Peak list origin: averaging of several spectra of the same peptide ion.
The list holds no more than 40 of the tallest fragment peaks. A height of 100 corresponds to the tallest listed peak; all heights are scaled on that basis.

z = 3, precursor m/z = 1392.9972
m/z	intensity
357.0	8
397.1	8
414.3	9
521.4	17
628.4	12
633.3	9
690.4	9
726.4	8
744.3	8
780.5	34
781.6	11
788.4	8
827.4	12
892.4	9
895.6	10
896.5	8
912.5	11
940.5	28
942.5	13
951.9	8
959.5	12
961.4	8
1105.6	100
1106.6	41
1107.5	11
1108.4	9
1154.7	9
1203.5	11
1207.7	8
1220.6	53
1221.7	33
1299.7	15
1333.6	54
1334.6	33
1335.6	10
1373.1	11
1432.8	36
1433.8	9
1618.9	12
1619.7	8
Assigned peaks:
940.5: b8
521.4: b9^2+
1299.7: b11
827.4: b7
1373.1: b24^2+
912.5: a8
1203.5: y11-H2O
414.3: b7^2+
ID: SYPQHTIITEESGELEGTDQDVQWVIDPLDGTTN[Deamidated]FIK
Probability: 0.45
Other possibilities: SYPQHTIITEESGELEGTDQ[Deamidated]DVQWVIDPLDGTTNFIK (confidence 0.25); SYPQHTIITEESGELEGTDQDVQ[Deamidated]WVIDPLDGTTNFIK (confidence 0.20)
Too few site-determining ions to place the modification firmly.
Source protein: Nus factor SuhB (suhB, P0ADG4)
Position in protein: 58-94
Organism: Escherichia coli

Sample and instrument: Organism: Escherichia coli. Fragmentation: HCD. Fragments were measured at unit resolution, so match them within 0.5 m/z.